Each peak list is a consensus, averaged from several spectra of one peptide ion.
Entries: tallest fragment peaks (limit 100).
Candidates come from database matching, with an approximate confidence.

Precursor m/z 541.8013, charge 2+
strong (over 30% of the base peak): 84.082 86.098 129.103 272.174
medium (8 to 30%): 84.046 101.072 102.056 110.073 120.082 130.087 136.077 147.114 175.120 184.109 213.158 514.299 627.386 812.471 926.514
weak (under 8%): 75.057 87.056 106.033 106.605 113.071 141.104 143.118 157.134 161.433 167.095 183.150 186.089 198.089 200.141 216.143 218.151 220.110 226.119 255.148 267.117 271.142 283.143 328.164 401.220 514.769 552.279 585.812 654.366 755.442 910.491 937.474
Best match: [Carbamidomethyl]-VNGQLIEPR
P(correct): 99%
Other possibilities: none
PTMs: carbamidomethylation on the N-terminus
Formula: C46H79N15O15
Theoretical neutral mass: 1081.5880 Da
Share of listed intensity explained: 61%
Cleavages seen: 8 of 8
Peak annotations: imm(E-H2O) at 84.046, imm(L/I) at 86.098, imm(N) at 87.056, imm(Q) at 101.072, imm(E) at 102.056, a1 at 129.103, y1 at 175.120, GQ internal at 186.089, y2-NH3 at 255.148, b2 at 271.142, y2 at 272.174, b3 at 328.164, y3 at 401.220, y4 at 514.299, b5-NH3 at 552.279, y5 at 627.386, y6 at 755.442, y7 at 812.471, y8 at 926.514

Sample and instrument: Organism of origin: Escherichia coli. Fragment ions were generated by HCD.